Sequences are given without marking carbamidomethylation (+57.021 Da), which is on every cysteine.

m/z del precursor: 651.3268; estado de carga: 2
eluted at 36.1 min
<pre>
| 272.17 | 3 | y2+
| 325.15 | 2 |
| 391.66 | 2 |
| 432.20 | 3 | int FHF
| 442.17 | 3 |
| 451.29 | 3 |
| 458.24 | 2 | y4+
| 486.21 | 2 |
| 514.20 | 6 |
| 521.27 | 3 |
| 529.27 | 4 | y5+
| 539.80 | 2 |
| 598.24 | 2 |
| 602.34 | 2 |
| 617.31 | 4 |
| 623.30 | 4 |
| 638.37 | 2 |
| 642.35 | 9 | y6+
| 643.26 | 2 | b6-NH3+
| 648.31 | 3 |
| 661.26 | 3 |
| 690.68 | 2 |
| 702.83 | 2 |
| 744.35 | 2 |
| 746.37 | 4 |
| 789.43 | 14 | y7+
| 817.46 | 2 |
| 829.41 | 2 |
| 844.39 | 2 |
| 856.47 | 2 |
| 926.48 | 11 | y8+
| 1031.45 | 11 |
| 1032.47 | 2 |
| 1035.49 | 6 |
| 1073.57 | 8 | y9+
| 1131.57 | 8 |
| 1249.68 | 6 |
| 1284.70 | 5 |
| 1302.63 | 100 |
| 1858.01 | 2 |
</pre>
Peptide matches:
  GNGFHFLAGEPR	99%
PTMs: none
Molecular formula: C59H84N18O16
Backbone bonds with an ion: 7 of 11
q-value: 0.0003
Protein: Complement component C6 (C6, P13671)
Organism: Homo sapiens
Precursor neutral mass: 1300.639 Da
Residues the ladder does not order: G1-G3, G9-E10, P11-R12

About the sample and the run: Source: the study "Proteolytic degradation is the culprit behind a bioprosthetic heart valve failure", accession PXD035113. The sample was taken from Homo sapiens. Cleavage enzyme: trypsin. Instrument of acquisition: maXis.